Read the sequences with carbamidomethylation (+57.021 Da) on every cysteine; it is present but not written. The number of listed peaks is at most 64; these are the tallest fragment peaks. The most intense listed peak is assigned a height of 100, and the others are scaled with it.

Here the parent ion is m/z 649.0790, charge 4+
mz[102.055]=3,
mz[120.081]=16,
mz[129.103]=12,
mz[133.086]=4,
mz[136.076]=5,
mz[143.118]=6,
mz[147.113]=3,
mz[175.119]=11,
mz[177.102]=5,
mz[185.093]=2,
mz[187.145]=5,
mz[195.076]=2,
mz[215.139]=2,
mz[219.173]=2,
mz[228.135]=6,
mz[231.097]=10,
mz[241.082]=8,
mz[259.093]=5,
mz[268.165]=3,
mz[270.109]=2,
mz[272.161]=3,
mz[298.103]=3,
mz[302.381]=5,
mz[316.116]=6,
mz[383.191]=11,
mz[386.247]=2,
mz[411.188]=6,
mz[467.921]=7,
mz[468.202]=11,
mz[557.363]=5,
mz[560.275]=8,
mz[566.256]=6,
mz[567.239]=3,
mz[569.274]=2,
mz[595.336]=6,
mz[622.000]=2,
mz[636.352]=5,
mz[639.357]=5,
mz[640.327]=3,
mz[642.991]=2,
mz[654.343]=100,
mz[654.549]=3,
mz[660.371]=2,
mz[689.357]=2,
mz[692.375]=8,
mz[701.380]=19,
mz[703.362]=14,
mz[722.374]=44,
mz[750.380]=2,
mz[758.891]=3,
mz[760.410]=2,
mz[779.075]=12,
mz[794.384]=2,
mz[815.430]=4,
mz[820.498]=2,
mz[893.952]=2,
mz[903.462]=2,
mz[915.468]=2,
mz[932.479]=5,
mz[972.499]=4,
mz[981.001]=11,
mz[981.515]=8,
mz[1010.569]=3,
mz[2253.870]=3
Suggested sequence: EEGLGFPSFLDPDRHFLSAFRR
Confidence: 0.99
PTMs: none; Elemental formula: C119H173N33O33; Monoisotopic mass: 2592.2874 Da; Error: -0.2 ppm; Bonds covered: 12 of 21; From protein: Protein FAM83H (FAM83H, Q6ZRV2); Species: Homo sapiens; Precursor neutral mass: 2592.287 Da; Residues the ladder does not order: S8-F9, P12-D13, R14-L17, S18-R21
Matched peaks: a1 at 102.055, Imm-F at 120.081, y1 at 175.119, internal-PS at 185.093, internal-GLG at 228.135, a2 at 231.097, b2-18 at 241.082, b2 at 259.093, internal-LSA at 272.161, b3-18 at 298.103, b3 at 316.116, b4-18 at 411.188, y11^3 at 467.921, b5-18 at 468.202, internal-PSFLD at 560.275, y9^2 at 595.336, y15^3 at 622.000, y5 at 636.352, y16^3 at 654.343, y11-18^2 at 692.375, y11^2 at 701.380, y17^3 at 703.362, y18^3 at 722.374, y12-17^2 at 750.380, y12^2 at 758.891, y20^3 at 779.075, y13^2 at 815.430, y15^2 at 932.479, y16-17^2 at 972.499, y16^2 at 981.001

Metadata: The origin of the sample is Homo sapiens. BT-474 cell lysates digested; full proteome fractionated by hydrophilic strong anion exchange (24 fractions) and phosphopeptides enriched and fractionated (4 fractions); LC-MS/MS on a Q Exactive. Sample details: material: cultured breast cancer cells. Enzymatic digestion was performed using trypsin. The technique used to fragment the peptides was HCD.